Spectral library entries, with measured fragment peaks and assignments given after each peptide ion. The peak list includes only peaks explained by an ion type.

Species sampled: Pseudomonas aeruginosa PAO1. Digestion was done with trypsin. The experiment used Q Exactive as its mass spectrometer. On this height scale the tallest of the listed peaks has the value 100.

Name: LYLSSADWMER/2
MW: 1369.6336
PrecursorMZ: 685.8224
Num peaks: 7
175.119 14 y1
249.159 100 a2
277.154 44 b2
621.280 28 y4
894.381 12 y7
981.405 56 y8
1094.496 52 y9
Confidence: 99%

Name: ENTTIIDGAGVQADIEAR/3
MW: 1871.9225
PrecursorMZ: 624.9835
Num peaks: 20
157.097 9 int(GV)
158.092 6 y1-NH3
173.056 11 int(DG)
175.119 40 y1
187.143 6 int(TI-CO)
215.139 9 int(TI)
226.082 14 b2-H2O
244.093 23 b2
246.156 62 y2
301.115 8 int(DGAG)
375.197 14 y3
392.704 15 y7-H2O++
428.177 31 b4-H2O
488.281 70 y4
603.309 45 y5
674.345 83 y6
784.397 12 y7-H2O
785.379 44 y7-NH3
802.403 100 y7
958.496 31 y9
Confidence: 99%